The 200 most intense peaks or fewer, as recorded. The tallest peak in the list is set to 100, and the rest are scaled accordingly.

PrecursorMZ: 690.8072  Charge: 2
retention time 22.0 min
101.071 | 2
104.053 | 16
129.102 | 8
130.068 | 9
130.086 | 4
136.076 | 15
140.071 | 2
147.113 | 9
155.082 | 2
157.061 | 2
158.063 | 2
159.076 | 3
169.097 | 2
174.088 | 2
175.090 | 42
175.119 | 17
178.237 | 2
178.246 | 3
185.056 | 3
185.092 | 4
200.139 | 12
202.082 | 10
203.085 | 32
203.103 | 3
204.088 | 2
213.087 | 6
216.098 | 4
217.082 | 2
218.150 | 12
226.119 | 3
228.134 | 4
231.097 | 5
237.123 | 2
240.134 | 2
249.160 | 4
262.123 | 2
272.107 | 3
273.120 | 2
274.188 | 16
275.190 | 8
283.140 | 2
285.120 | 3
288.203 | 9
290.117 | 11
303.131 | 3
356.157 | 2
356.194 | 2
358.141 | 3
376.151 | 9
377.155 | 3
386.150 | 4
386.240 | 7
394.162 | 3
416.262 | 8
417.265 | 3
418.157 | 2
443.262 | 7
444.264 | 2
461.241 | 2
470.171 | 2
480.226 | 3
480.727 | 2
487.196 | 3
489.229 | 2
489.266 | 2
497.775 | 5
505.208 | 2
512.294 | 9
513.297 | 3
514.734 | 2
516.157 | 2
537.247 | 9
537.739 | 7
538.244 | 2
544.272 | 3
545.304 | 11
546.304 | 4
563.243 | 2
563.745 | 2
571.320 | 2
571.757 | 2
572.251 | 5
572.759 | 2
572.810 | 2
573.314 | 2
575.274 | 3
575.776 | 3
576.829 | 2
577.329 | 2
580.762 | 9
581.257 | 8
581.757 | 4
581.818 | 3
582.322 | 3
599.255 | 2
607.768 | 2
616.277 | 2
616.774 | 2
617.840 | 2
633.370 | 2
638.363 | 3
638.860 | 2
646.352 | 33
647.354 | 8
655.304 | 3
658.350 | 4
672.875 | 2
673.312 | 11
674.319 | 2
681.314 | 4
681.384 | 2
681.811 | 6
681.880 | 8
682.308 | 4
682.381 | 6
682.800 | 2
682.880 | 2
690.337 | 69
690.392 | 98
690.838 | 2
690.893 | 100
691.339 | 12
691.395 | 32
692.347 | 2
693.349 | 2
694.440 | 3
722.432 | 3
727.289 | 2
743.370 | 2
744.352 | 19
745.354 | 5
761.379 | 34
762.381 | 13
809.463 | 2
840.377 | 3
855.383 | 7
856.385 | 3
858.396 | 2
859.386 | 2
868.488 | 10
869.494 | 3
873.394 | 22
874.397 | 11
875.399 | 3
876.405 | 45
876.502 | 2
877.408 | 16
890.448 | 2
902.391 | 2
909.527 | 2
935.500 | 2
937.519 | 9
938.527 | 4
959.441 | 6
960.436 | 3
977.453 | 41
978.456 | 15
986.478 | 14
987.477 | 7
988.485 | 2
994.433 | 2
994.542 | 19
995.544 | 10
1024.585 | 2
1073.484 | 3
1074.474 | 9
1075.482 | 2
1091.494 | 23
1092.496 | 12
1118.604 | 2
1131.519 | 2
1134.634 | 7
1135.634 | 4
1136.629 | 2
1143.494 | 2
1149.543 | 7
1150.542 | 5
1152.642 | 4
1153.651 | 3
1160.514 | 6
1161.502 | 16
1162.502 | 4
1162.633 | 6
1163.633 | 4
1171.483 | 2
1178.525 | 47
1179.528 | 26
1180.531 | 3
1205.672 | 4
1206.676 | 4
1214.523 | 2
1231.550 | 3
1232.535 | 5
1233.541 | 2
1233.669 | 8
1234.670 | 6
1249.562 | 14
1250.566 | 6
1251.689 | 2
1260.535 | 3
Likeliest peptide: MASNTDDTEQIR
P(correct): 99%
Mods: none; Calculated monoisotopic mass: 1379.5987 Da; Bond coverage: 11 of 11; Termini: one end was not made by the enzyme; Stretches of unproven order: none
Fragment ions:
Imm-Q: 101.07
Imm-M: 104.05
internal-AS: 159.08
internal-SN-CO: 174.09
a2: 175.09
y1: 175.12
internal-SN: 202.08
b2: 203.09
internal-TE-CO: 203.10
b2 isotope: 204.09
internal-TE-H2O: 213.09
internal-NT: 216.10
internal-TD: 217.08
internal-TE: 231.10
a3: 262.12
b3-H2O: 272.11
internal-ASN: 273.12
internal-SNT-H2O: 285.12
y2: 288.20
b3: 290.12
internal-SNT: 303.13
b4-H2O: 386.15
y3: 416.26
y3 isotope: 417.27
internal-SNTD: 418.16
y8-H2O++: 480.23
y8-H2O++ isotope: 480.73
b5-H2O: 487.20
y8++: 489.23
b5: 505.21
y9-H2O++: 537.25
y9-NH3++: 537.74
y9-NH3++ isotope: 538.24
y4: 545.30
y4 isotope: 546.30
y10-H2O++: 580.76
y11-H2O++: 616.28
y11-NH3++: 616.77
y5: 646.35
y5 isotope: 647.35
y6-H2O: 743.37
y6-NH3: 744.35
y6-NH3 isotope: 745.35
y6: 761.38
y6 isotope: 762.38
y7-H2O: 858.40
y7-NH3: 859.39
y7: 876.41
y7 isotope: 877.41
y8-H2O: 959.44
y8: 977.45
y8 isotope: 978.46
y9-H2O: 1073.48
y9-NH3: 1074.47
y9-NH3 isotope: 1075.48
y9: 1091.49
y9 isotope: 1092.50
y10-H2O: 1160.51
y10-NH3: 1161.50
y10-NH3 isotope: 1162.50
y10: 1178.53
y10 isotope: 1179.53
y10 2nd isotope: 1180.53
y11-H2O: 1231.55
y11-NH3: 1232.54
y11-NH3 isotope: 1233.54
y11: 1249.56
y11 isotope: 1250.57

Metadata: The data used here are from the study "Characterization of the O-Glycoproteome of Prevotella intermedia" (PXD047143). Sample source (organism): Prevotella intermedia ATCC 25611 = DSM 20706. Sample conditions: strain: ATCC 25611. Digested with trypsin. Which instrument and fragmentation? Orbitrap Fusion Lumos and HCD.